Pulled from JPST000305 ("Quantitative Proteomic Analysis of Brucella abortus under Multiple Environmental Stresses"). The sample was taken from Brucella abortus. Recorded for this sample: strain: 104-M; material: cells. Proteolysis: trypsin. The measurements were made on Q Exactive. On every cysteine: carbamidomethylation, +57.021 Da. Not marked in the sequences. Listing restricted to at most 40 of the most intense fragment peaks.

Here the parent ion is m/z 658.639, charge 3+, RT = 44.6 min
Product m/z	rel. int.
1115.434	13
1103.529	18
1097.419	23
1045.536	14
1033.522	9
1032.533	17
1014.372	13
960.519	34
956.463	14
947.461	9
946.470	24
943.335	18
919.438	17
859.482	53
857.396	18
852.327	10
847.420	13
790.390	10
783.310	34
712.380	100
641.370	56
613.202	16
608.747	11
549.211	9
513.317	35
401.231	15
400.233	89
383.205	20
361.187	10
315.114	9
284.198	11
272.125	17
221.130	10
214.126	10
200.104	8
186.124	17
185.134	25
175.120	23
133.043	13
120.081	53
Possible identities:
#1 MDNHDVACATFAQIPQR	near certain, 99%
Modified residues: only the fixed ones
Elemental formula: C82H128N26O27S2
Intensity explained: 56%
Bond coverage: 9 of 16
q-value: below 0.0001
Order not shown by the fragments: M1-D5, V6-A7, F11-A12, P15-Q16
Labelled peaks:
ion	m/z
y1+	175.120
y3+	400.233
y4+	513.317
y5+	641.370
y7+	859.482
y8+	960.519
b5+	613.202
b7+	783.310
b8+	943.335
b9+	1014.372
b10+	1115.434
y3-NH3+	383.205
b10-H2O+	1097.419
b10-H2O++	549.211
internal-AQ	200.104
imm F	120.081
imm C(cam)	133.043